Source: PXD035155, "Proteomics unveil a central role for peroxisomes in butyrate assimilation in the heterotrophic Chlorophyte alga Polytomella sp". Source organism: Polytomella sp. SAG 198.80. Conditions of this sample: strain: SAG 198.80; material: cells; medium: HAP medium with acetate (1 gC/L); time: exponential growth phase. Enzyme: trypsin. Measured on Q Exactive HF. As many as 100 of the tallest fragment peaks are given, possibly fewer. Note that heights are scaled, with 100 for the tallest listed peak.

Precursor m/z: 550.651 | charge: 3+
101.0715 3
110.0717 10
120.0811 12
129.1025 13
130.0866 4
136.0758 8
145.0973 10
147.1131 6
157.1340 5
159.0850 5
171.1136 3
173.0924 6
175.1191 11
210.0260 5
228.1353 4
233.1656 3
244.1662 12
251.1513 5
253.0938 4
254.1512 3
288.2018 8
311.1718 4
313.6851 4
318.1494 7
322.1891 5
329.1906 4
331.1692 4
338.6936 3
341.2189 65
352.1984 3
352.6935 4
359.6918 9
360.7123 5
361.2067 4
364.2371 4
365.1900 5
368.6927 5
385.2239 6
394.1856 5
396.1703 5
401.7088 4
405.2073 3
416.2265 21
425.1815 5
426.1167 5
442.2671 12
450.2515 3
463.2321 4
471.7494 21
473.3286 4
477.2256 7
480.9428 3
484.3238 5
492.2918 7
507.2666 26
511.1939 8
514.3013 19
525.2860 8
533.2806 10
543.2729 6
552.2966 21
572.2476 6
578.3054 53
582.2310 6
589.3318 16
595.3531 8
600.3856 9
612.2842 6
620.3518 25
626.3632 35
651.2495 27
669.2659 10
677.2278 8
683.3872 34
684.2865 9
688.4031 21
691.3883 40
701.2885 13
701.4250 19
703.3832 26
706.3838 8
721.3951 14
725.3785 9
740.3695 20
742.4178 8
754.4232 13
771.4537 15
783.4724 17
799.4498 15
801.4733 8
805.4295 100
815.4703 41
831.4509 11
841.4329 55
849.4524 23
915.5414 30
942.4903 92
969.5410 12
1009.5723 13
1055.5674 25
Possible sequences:
1. LLHGAQTQLVFTPPK, 0.99
Mods: none; Chemical formula: C77H124N20O20; Calculated monoisotopic mass: 1648.9301 Da; Matched intensity: 25%; Backbone bonds with an ion: 11 of 14; Protein match: Uncharacterized protein (PPAR00522_LOCUS6499, A0A7S0URW2); Observed mass: 1648.931 Da; Order taken from the database: L1-H3, G4-A5
Ions assigned: y_3 at 341.2189, b_7-H2O at 703.3832, b_6 at 620.3518, b_8 at 849.4524, y_6 at 688.4031, b_8-H2O++ at 416.2265, y_7-H2O at 783.4724, y_5 at 589.3318, b_7 at 721.3951, y_1-H2O at 129.1025, y_4 at 442.2671, y_2 at 244.1662, immonium F at 120.0811, b_8-H2O at 831.4509, immonium H at 110.0717, y_7 at 801.4733, b_5 at 492.2918, y_1 at 147.1131, internal-HGAQ at 394.1856, y_1-NH3 at 130.0866, b_3 at 364.2371, b_7-NH3++ at 352.6935, b_7++ at 361.2067, b_7-H2O++ at 352.1984, y_3++ at 171.1136, immonium Q at 101.0715